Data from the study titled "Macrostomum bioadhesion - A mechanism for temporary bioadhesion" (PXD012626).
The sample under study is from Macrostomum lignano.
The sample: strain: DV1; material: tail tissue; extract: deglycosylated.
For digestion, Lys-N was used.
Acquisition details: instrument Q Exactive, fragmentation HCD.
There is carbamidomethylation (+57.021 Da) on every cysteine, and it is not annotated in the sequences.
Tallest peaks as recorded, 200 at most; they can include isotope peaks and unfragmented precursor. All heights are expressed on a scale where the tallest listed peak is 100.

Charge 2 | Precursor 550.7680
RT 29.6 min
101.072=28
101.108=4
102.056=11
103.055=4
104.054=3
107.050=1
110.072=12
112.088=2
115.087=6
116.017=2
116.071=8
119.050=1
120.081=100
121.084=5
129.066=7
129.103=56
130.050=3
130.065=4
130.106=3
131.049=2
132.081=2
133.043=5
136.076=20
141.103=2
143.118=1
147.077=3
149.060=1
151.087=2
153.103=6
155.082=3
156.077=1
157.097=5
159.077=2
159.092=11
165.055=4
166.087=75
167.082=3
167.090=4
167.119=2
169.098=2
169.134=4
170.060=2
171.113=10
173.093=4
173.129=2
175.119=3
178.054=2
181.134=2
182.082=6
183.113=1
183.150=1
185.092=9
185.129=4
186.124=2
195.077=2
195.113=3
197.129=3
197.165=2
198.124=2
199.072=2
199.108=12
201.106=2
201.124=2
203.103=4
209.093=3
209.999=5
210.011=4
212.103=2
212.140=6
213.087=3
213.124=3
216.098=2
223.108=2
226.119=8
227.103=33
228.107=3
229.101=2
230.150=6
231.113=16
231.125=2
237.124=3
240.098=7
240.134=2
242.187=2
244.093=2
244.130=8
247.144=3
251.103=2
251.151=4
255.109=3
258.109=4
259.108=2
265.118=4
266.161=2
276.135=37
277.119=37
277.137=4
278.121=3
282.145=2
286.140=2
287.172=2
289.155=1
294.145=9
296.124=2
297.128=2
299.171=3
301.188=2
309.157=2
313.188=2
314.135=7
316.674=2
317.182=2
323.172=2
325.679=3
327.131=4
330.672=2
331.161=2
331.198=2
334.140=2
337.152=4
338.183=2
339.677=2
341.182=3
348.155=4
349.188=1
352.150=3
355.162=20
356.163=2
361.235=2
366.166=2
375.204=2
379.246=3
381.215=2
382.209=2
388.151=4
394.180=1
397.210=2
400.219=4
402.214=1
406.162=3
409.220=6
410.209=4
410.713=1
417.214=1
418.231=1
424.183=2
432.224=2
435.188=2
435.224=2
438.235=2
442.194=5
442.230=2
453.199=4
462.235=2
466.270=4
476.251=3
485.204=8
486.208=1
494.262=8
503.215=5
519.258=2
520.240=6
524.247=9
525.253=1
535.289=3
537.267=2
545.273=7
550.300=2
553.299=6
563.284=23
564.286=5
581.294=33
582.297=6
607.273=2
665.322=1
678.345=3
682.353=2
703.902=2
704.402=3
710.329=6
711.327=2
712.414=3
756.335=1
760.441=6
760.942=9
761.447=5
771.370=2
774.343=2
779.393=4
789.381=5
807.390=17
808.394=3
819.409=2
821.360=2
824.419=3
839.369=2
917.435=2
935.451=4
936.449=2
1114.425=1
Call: KTTYSPEQF
P(correct): 99%
Elemental formula: C50H73N11O17
Calculated mass: 1099.5186 Da
Precursor mass error: +2.6 ppm
Bond coverage: 7 of 8
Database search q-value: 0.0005
Fragment annotation:
* 120.08 = imm F
* 166.09 = y1
* 276.14 = y2-H2O
* 277.12 = y2-NH3
* 581.29 = b5
* 227.10 = PE internal
* 101.07 = imm Q
* 563.28 = b5-H2O
* 355.16 = PEQ internal
* 136.08 = imm Y
* 807.39 = b7
* 199.11 = PE-CO internal
* 102.06 = imm E
* 294.15 = y2
* 185.09 = SP internal
* 494.26 = b4
* 314.14 = SPE internal
* 240.10 = EQ-H2O internal
* 582.30 = b5 M+1
* 553.30 = a5
* 212.14 = b2-H2O
* 520.24 = y4
* 230.15 = b2
* 564.29 = b5-H2O M+1
* 121.08 = imm F M+1
* 503.22 = y4-NH3
* 157.10 = SP-CO internal
* 789.38 = b7-H2O
* 442.19 = SPEQ internal
* 348.16 = YSP internal
* 466.27 = a4
* 935.45 = b8
* 167.09 = y1 M+1
* 277.14 = y2-H2O M+1
* 101.11 = a1
* 258.11 = EQ internal
* 203.10 = TT internal
* 265.12 = TY internal
* 453.20 = TTYS internal
* 337.15 = PEQ-H2O internal
* 779.39 = a7
* 213.12 = b2-NH3
* 406.16 = y3-NH3
* 808.39 = b7 M+1
* 678.35 = b6
* 476.25 = b4-H2O
* 209.09 = PE-H2O internal
* 167.08 = SP-H2O internal
* 352.15 = TYS internal
* 228.11 = PE internal M+1
* 237.12 = TY-CO internal
* 278.12 = y2-NH3 M+1
* 917.44 = b8-H2O
* 296.12 = SPE-H2O internal
* 331.16 = b6-NH3++
* 251.10 = YS internal
* 331.20 = b3
* 313.19 = b3-H2O
* 356.16 = PEQ internal M+1
* 282.15 = b5-H2O++
* 339.68 = b6++
* 366.17 = TTY internal
* 607.27 = y5
* 330.67 = b6-H2O++
* 223.11 = YS-CO internal
* 936.45 = b8 M+1
* 334.14 = TYS-H2O internal